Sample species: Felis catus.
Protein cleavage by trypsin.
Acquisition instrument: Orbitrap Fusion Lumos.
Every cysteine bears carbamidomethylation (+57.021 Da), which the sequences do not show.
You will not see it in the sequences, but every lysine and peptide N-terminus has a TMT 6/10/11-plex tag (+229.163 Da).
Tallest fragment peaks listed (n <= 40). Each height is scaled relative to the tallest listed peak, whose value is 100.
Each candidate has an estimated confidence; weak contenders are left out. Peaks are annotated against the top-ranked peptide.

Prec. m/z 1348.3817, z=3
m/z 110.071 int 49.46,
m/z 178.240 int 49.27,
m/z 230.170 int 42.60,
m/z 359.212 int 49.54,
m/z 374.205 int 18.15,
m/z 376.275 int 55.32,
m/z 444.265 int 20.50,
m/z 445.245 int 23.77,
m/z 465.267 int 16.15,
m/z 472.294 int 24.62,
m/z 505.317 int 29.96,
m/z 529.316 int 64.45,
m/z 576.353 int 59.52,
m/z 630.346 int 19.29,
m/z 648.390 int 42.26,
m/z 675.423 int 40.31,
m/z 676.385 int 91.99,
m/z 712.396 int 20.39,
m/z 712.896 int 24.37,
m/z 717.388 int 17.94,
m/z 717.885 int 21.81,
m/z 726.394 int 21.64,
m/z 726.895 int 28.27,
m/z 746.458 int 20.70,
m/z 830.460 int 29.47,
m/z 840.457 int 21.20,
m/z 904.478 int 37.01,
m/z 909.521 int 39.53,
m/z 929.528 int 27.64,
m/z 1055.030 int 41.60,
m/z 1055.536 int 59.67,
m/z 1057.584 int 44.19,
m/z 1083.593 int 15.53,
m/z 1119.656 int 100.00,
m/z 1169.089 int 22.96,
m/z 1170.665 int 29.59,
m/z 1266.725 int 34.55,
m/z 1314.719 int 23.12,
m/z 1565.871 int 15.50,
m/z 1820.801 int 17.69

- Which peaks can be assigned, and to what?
  110.071 [imm(H)], 230.170 [intact tag], 359.212 [b1], 374.205 [int. PIY], 376.275 [y1], 445.245 [int. PIYA], 472.294 [b2], 505.317 [y2], 529.316 [b3], 576.353 [y3], 648.390 [a4], 675.423 [y4], 676.385 [b4], 717.388 [b12-H2O^2+], 717.885 [b12-NH3^2+], 726.394 [b12^2+], 726.895 [b12^2+ iso1], 746.458 [y5], 830.460 [b6], 904.478 [b15^2+], 909.521 [y6], 929.528 [b7], 1055.030 [b17^2+], 1055.536 [b17^2+ iso1], 1057.584 [b8], 1119.656 [y8], 1170.665 [b9], 1266.725 [y9], 1314.719 [b11]

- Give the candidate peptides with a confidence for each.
  ELGFPGVQIGSHINEWDLNAQELFPIYAVAEK
Match probability: 99%

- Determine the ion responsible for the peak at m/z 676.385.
  Peak at m/z 676.385, assigned b4: the first 4 residues (ELGF), charge 1+.

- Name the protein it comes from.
  2-amino-3-carboxymuconate-6-semialdehyde decarboxylase (ACMSD, A0ABI7Y5Y0), residues 135 to 166.